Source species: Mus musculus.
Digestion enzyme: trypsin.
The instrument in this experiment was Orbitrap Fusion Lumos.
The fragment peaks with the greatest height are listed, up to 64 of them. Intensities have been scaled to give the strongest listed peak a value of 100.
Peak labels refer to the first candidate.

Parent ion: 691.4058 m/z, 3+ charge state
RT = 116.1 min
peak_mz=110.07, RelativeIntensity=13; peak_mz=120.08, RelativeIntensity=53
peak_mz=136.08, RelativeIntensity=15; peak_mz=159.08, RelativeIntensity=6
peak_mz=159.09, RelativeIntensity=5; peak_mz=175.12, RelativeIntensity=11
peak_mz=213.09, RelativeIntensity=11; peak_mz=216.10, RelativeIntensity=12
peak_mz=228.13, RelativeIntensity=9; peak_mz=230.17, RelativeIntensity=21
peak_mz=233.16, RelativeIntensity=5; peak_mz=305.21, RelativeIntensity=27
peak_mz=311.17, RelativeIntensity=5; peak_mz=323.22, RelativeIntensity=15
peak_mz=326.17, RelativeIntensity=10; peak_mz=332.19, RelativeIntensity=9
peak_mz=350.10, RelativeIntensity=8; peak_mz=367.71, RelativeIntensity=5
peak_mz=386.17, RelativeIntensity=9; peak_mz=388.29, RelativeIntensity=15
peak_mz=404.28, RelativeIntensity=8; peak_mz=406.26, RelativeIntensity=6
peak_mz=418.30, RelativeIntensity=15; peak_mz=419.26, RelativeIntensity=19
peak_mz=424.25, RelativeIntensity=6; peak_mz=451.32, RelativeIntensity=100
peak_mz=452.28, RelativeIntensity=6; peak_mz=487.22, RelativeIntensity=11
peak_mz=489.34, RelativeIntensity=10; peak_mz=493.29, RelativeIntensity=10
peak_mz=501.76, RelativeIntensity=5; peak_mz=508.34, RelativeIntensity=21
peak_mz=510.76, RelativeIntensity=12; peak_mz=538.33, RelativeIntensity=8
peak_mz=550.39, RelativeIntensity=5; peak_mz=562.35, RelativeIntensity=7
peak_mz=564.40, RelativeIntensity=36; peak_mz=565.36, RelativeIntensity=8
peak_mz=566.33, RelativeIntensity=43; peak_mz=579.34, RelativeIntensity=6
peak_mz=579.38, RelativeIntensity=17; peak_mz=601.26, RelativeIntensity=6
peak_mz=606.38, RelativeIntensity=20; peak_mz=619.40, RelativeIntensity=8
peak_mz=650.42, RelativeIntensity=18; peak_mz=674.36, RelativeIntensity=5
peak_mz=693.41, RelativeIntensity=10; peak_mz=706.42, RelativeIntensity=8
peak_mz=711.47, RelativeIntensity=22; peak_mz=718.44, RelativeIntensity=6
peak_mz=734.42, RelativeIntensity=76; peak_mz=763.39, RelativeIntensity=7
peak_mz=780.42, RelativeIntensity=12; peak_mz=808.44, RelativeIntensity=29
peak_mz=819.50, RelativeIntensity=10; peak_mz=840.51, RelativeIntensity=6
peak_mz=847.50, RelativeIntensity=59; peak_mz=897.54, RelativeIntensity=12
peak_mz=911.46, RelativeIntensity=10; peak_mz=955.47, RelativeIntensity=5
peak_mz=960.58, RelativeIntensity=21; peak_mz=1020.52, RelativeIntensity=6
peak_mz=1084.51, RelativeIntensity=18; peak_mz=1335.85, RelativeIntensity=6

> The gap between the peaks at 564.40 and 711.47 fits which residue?
The two peaks differ by 147.07; this matches phenylalanine (F), residue mass 147.07.

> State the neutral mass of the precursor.
2071.196 Da, obtained as 3 × (m/z − 1.00728).

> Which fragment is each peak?
451.32 y1; 564.40 y2; 711.47 y3; 840.51 y4; 897.54 y5; 419.26 b1; 566.33 b2; 734.42 b4; 847.50 b5; 960.58 b6; 538.33 a2; 706.42 a4; 819.50 a5; 159.08 internal TG; 216.10 internal NT; 228.13 internal LN; 120.08 imm. F; 305.21 whole tag

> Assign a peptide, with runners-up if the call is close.
(tmtpro)-NFPALLNTGEFLK(tmtpro), confident, 99%

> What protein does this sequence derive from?
Kelch-like protein 9 (Klhl9, Q6ZPT1), residues 180 to 192.

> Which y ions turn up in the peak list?
y1, y2, y3, y4 and y5.